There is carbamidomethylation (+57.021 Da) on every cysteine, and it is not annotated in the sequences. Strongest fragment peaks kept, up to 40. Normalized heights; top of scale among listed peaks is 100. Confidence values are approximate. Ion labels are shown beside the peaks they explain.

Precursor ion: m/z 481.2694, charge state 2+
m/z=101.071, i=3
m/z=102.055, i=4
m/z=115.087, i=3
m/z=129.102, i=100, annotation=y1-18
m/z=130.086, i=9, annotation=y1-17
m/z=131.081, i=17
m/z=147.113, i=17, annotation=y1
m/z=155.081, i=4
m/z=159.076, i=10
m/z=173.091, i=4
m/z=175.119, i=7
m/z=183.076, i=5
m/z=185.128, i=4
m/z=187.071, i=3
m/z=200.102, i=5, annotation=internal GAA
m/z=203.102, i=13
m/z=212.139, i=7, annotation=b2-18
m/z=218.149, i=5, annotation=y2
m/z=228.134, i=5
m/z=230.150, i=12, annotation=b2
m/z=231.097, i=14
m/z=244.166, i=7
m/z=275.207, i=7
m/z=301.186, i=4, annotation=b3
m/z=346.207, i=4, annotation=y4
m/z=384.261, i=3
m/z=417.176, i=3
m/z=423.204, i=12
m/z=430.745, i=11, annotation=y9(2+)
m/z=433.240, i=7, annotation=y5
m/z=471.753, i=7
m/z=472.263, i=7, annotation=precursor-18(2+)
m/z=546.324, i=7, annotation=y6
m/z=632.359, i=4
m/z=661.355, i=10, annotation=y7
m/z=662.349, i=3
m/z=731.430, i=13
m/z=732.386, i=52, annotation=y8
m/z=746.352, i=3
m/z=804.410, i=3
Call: TKADLSGAAK (confidence 99%)
Formula: C40H72N12O15
Bond coverage: 8 of 9
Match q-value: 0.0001
From protein: proline--tRNA ligase (AXG93_4448s1320, A0A176VDQ2)
Protein positions: 497-506
Protein's organism: Marchantia polymorpha
Measured neutral mass: 960.524 Da
Order not shown by the fragments: G7-A8

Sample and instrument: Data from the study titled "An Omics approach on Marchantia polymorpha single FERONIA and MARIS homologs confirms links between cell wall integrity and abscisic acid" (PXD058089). Sample: Marchantia polymorpha. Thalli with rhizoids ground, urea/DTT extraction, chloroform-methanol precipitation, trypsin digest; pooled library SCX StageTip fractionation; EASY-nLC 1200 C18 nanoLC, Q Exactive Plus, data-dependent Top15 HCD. Sample conditions: run type: fraction series; material: thallus with rhizoids; pooled conditions: Tak-1, Tak-2, Mpfer-1, Mpmri-1; extract: strong cation exchange fractionation; fraction: SCX fraction 5. The protease used was trypsin. The spectra come from Q Exactive Plus, and fragmentation was by HCD.